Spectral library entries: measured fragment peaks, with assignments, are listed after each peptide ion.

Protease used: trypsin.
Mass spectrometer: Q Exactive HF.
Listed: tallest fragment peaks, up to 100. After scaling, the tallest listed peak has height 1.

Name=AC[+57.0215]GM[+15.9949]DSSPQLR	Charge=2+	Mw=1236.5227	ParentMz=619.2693
| M/Z | abundance | Ion |
| --- | --- | --- |
| 115.087 | 0.23 |  |
| 120.081 | 0.59 |  |
| 129.102 | 0.37 |  |
| 175.119 | 1.00 | y(1) |
| 215.048 | 0.25 |  |
| 215.560 | 0.71 |  |
| 232.075 | 0.20 | b(2) |
| 251.673 | 0.19 |  |
| 513.314 | 0.64 | y(4) |
| 687.380 | 0.61 | y(6) |
| 802.406 | 0.32 | y(7) |
| 942.462 | 0.25 | y(9)-64 |
| 1006.457 | 0.37 | y(9) |
Probability: 0.99

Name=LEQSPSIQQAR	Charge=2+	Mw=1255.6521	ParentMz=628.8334
| M/Z | abundance | Ion |
| --- | --- | --- |
| 101.071 | 0.16 | Imm-Q |
| 115.087 | 0.02 |  |
| 120.081 | 0.32 |  |
| 126.055 | 0.08 |  |
| 127.087 | 0.02 |  |
| 129.102 | 0.11 |  |
| 136.076 | 0.03 |  |
| 147.113 | 0.07 |  |
| 158.092 | 0.02 | y(1)-17 |
| 170.092 | 0.02 |  |
| 171.076 | 0.07 |  |
| 175.119 | 0.22 | y(1) |
| 183.112 | 0.02 |  |
| 185.056 | 0.23 |  |
| 185.092 | 0.04 |  |
| 188.103 | 0.04 |  |
| 191.084 | 0.04 |  |
| 191.117 | 0.02 |  |
| 198.087 | 0.13 |  |
| 199.071 | 0.07 |  |
| 201.123 | 0.04 |  |
| 202.082 | 0.19 |  |
| 203.066 | 0.28 |  |
| 213.087 | 0.09 |  |
| 215.077 | 0.06 |  |
| 215.089 | 0.04 |  |
| 215.139 | 0.33 | a(2) |
| 216.098 | 0.12 |  |
| 229.118 | 0.02 |  |
| 231.061 | 0.48 |  |
| 232.141 | 0.03 |  |
| 234.145 | 0.03 |  |
| 235.107 | 0.14 |  |
| 240.098 | 0.07 |  |
| 240.134 | 0.02 |  |
| 242.149 | 0.03 |  |
| 243.133 | 0.22 | b(2) |
| 244.092 | 0.04 |  |
| 246.155 | 0.03 | y(2) |
| 256.128 | 0.04 |  |
| 268.127 | 0.02 |  |
| 274.103 | 0.09 |  |
| 286.175 | 0.02 |  |
| 288.203 | 0.02 |  |
| 303.178 | 0.04 |  |
| 303.339 | 0.03 |  |
| 315.202 | 0.04 |  |
| 321.176 | 0.07 |  |
| 327.128 | 0.06 |  |
| 328.078 | 0.08 |  |
| 342.129 | 0.08 |  |
| 346.087 | 0.88 |  |
| 355.125 | 0.02 |  |
| 371.192 | 0.09 | b(3) |
| 374.214 | 0.04 | y(3) |
| 382.176 | 0.09 |  |
| 400.223 | 0.29 | y(7)(2+) |
| 422.224 | 0.09 |  |
| 429.142 | 0.03 |  |
| 434.736 | 0.02 | y(8)-18(2+) |
| 440.214 | 0.02 | b(4)-18 |
| 443.175 | 0.03 |  |
| 447.150 | 0.03 |  |
| 455.710 | 0.03 |  |
| 458.224 | 0.03 | b(4) |
| 465.161 | 0.03 |  |
| 498.764 | 0.16 | y(9)-18(2+) |
| 502.273 | 0.20 | y(4) |
| 512.198 | 0.03 |  |
| 530.209 | 0.03 |  |
| 533.254 | 0.03 |  |
| 551.267 | 0.10 |  |
| 573.310 | 0.04 |  |
| 584.313 | 0.04 |  |
| 610.328 | 0.15 |  |
| 611.322 | 0.03 |  |
| 615.354 | 0.08 | y(5) |
| 657.343 | 0.02 |  |
| 666.293 | 0.13 |  |
| 695.346 | 0.02 |  |
| 697.362 | 0.03 |  |
| 702.389 | 0.11 | y(6) |
| 745.331 | 0.08 |  |
| 763.345 | 0.90 |  |
| 771.373 | 0.03 |  |
| 772.375 | 0.03 |  |
| 779.374 | 0.04 |  |
| 784.393 | 0.07 |  |
| 799.440 | 1.00 | y(7) |
| 836.373 | 0.04 |  |
| 842.407 | 0.03 |  |
| 868.467 | 0.03 | y(8)-18 |
| 871.427 | 0.14 |  |
| 886.472 | 0.51 | y(8) |
| 907.413 | 0.03 |  |
| 908.448 | 0.06 |  |
| 910.415 | 0.10 |  |
| 997.505 | 0.09 | y(9)-17 |
| 1014.530 | 0.24 | y(9) |
| 1025.442 | 0.09 |  |
Probability: 0.99

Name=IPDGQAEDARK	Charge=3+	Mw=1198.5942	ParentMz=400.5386
| M/Z | abundance | Ion |
| --- | --- | --- |
| 101.071 | 0.07 | Imm-Q |
| 102.055 | 0.21 | Imm-E |
| 110.072 | 0.05 |  |
| 115.087 | 0.05 |  |
| 120.081 | 0.04 |  |
| 129.102 | 0.35 | y(1)-18 |
| 130.086 | 0.16 | y(1)-17 |
| 136.076 | 0.04 |  |
| 141.066 | 0.05 |  |
| 143.118 | 0.13 |  |
| 147.112 | 0.23 | y(1) |
| 155.081 | 0.04 |  |
| 157.133 | 0.06 |  |
| 159.113 | 0.07 |  |
| 169.061 | 0.05 |  |
| 171.112 | 0.06 |  |
| 173.055 | 0.07 | internal DG |
| 173.092 | 0.04 |  |
| 173.129 | 0.08 |  |
| 175.119 | 0.49 |  |
| 183.149 | 0.08 | a(2) |
| 185.092 | 0.48 | internal PD-28 |
| 185.589 | 0.06 |  |
| 186.087 | 0.16 | internal GQ |
| 187.108 | 0.04 |  |
| 187.629 | 0.21 | y(3)(2+) |
| 190.082 | 0.08 |  |
| 193.097 | 0.06 |  |
| 199.180 | 0.05 |  |
| 200.103 | 0.05 | internal QA |
| 201.123 | 0.04 |  |
| 209.139 | 0.12 |  |
| 211.119 | 0.06 |  |
| 213.086 | 0.53 | internal PD |
| 214.508 | 0.24 |  |
| 228.145 | 0.04 | internal AR |
| 237.134 | 0.06 |  |
| 245.143 | 0.16 | y(4)(2+) |
| 246.155 | 0.35 |  |
| 257.124 | 0.04 | internal GQA |
| 258.109 | 0.05 |  |
| 269.123 | 0.07 |  |
| 270.108 | 0.30 | internal PDG |
| 280.129 | 0.05 |  |
| 283.103 | 0.04 |  |
| 287.134 | 0.22 |  |
| 300.659 | 0.07 | y(5)-18(2+) |
| 301.114 | 0.17 | internal DGQ |
| 301.168 | 0.04 |  |
| 303.215 | 0.04 | y(2) |
| 353.144 | 0.06 |  |
| 356.840 | 0.05 |  |
| 357.172 | 0.12 |  |
| 361.183 | 0.17 |  |
| 362.203 | 0.04 |  |
| 362.843 | 0.89 | y(10)(3+) |
| 370.172 | 0.13 |  |
| 374.251 | 1.00 | y(3) |
| 381.140 | 0.05 |  |
| 384.189 | 0.04 |  |
| 390.208 | 0.06 |  |
| 398.166 | 0.46 | internal PDGQ |
| 418.994 | 0.16 |  |
| 420.203 | 0.23 |  |
| 429.209 | 0.06 | y(8)-17(2+) |
| 437.722 | 0.42 | y(8)(2+) |
| 441.211 | 0.05 |  |
| 452.177 | 0.15 |  |
| 469.204 | 0.21 | internal PDGQA |
| 470.708 | 0.04 |  |
| 473.246 | 0.07 |  |
| 479.714 | 0.18 |  |
| 486.229 | 0.05 | y(9)-18(2+) |
| 486.722 | 0.07 | y(9)-17(2+) |
| 489.277 | 0.66 | y(4) |
| 490.223 | 0.07 |  |
| 495.235 | 0.52 | y(9)(2+) |
| 499.298 | 0.07 |  |
| 534.757 | 0.21 | y(10)-18(2+) |
| 535.249 | 0.14 | y(10)-17(2+) |
| 543.761 | 0.95 | y(10)(2+) |
| 561.261 | 0.17 |  |
| 563.300 | 0.05 |  |
| 573.263 | 0.06 |  |
| 582.291 | 0.12 | b(6) |
| 600.309 | 0.26 | y(5)-18 |
| 612.342 | 0.06 |  |
| 618.320 | 0.45 | y(5) |
| 671.345 | 0.05 | y(6)-18 |
| 686.346 | 0.06 |  |
| 687.348 | 0.06 |  |
| 689.356 | 0.77 | y(6) |
| 713.273 | 0.18 |  |
| 746.341 | 0.07 |  |
| 817.411 | 0.07 | y(7) |
| 861.369 | 0.13 |  |
| 874.436 | 0.51 | y(8) |
| 972.436 | 0.08 | y(9)-17 |
| 989.464 | 0.61 | y(9) |
| 1168.339 | 0.05 |  |
Probability: 0.99

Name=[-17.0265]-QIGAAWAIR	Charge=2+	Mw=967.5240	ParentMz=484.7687
| M/Z | abundance | Ion |
| --- | --- | --- |
| 101.071 | 0.07 | Imm-Q |
| 110.071 | 0.34 |  |
| 115.087 | 0.09 |  |
| 120.081 | 0.54 |  |
| 129.066 | 0.10 | internal GA |
| 129.102 | 0.28 |  |
| 130.086 | 0.10 |  |
| 147.113 | 0.10 |  |
| 157.133 | 0.06 | internal AI-28 |
| 159.091 | 0.13 | Imm-W |
| 175.118 | 0.67 | y(1) |
| 185.128 | 0.08 | internal AI |
| 187.108 | 0.06 |  |
| 197.092 | 0.07 |  |
| 197.128 | 0.48 | a(2) |
| 199.180 | 0.09 |  |
| 200.139 | 0.48 |  |
| 225.087 | 0.31 |  |
| 225.123 | 0.33 | b(2) |
| 228.134 | 0.12 |  |
| 230.127 | 0.07 | internal AW-28 |
| 254.149 | 0.09 | a(3) |
| 258.123 | 0.08 | internal AW |
| 260.197 | 0.10 |  |
| 282.144 | 0.41 | b(3) |
| 288.203 | 0.12 | y(2) |
| 296.124 | 0.31 |  |
| 325.186 | 0.40 | a(4) |
| 331.234 | 0.07 |  |
| 353.181 | 0.46 | b(4) |
| 359.239 | 0.81 | y(3) |
| 378.558 | 0.07 |  |
| 424.219 | 0.09 | b(5) |
| 446.143 | 0.08 |  |
| 545.318 | 1.00 | y(4) |
| 555.311 | 0.46 |  |
| 616.355 | 0.95 | y(5) |
| 744.412 | 0.28 | y(7) |
Probability: 0.99

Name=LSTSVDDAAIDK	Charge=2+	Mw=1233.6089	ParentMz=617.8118
| M/Z | abundance | Ion |
| --- | --- | --- |
| 101.071 | 0.05 |  |
| 110.071 | 0.11 |  |
| 115.086 | 0.05 | internal AA-28 |
| 116.071 | 0.05 |  |
| 120.081 | 0.05 |  |
| 129.102 | 0.41 | y(1)-18 |
| 130.086 | 0.13 | y(1)-17 |
| 136.075 | 0.11 |  |
| 141.102 | 0.04 |  |
| 143.081 | 0.18 | internal AA |
| 147.112 | 0.38 | y(1) |
| 155.118 | 0.15 |  |
| 157.133 | 0.11 | internal AI-28 |
| 158.092 | 0.04 |  |
| 159.076 | 0.05 |  |
| 159.112 | 0.12 | internal SV-28 |
| 161.092 | 0.20 | internal ST-28 |
| 171.076 | 0.19 | internal ST-18 |
| 173.092 | 0.05 |  |
| 173.128 | 0.49 | a(2) |
| 175.119 | 0.40 |  |
| 183.112 | 0.18 | b(2)-18 |
| 185.128 | 0.12 | internal AI |
| 185.164 | 0.05 |  |
| 187.107 | 0.13 | internal SV |
| 189.087 | 0.25 | internal ST |
| 199.180 | 0.04 |  |
| 200.139 | 0.06 |  |
| 201.123 | 0.43 | b(2) |
| 213.159 | 0.04 |  |
| 215.139 | 0.14 |  |
| 215.737 | 0.11 |  |
| 217.082 | 0.04 |  |
| 218.149 | 0.27 |  |
| 225.123 | 0.05 |  |
| 226.117 | 0.04 |  |
| 234.144 | 0.10 |  |
| 240.098 | 0.06 |  |
| 240.134 | 0.05 |  |
| 242.150 | 0.05 |  |
| 243.133 | 0.23 |  |
| 244.128 | 0.05 | y(2)-18 |
| 246.156 | 0.06 |  |
| 246.181 | 0.04 |  |
| 258.108 | 0.15 | internal DAA |
| 260.196 | 0.15 |  |
| 262.139 | 0.48 | y(2) |
| 266.150 | 0.04 |  |
| 268.166 | 0.04 |  |
| 270.144 | 0.05 |  |
| 272.171 | 0.05 |  |
| 284.160 | 0.20 | b(3)-18 |
| 286.139 | 0.10 |  |
| 286.176 | 0.06 |  |
| 288.119 | 0.06 |  |
| 302.098 | 0.13 | internal DDA |
| 303.310 | 0.04 |  |
| 314.170 | 0.44 |  |
| 339.166 | 0.04 |  |
| 353.181 | 0.05 |  |
| 357.175 | 0.11 |  |
| 359.156 | 0.22 |  |
| 371.191 | 0.16 | b(4)-18 |
| 373.135 | 0.29 | internal DDAA |
| 375.223 | 0.33 | y(3) |
| 399.259 | 0.10 |  |
| 402.270 | 0.11 |  |
| 403.247 | 0.05 |  |
| 431.167 | 0.12 |  |
| 446.260 | 0.27 | y(4) |
| 468.243 | 0.04 |  |
| 470.188 | 0.05 |  |
| 470.260 | 0.05 | b(5)-18 |
| 472.202 | 0.11 |  |
| 472.239 | 0.04 |  |
| 486.216 | 0.05 |  |
| 499.743 | 0.06 |  |
| 508.747 | 0.15 | y(10)-18(2+) |
| 517.297 | 0.48 | y(5) |
| 541.227 | 0.10 |  |
| 543.259 | 0.11 |  |
| 555.324 | 0.14 |  |
| 559.234 | 0.10 |  |
| 573.335 | 0.75 |  |
| 585.218 | 0.04 |  |
| 585.713 | 0.04 |  |
| 624.258 | 0.04 |  |
| 625.266 | 0.14 |  |
| 632.326 | 0.28 | y(6) |
| 642.271 | 0.05 |  |
| 660.280 | 0.04 |  |
| 747.351 | 1.00 | y(7) |
| 762.324 | 0.10 |  |
| 802.462 | 0.09 |  |
| 846.419 | 0.66 | y(8) |
| 933.450 | 0.85 | y(9) |
| 1016.377 | 0.06 |  |
| 1034.498 | 0.57 | y(10) |
| 1085.505 | 0.05 |  |
| 1121.529 | 0.47 | y(11) |
Probability: 0.99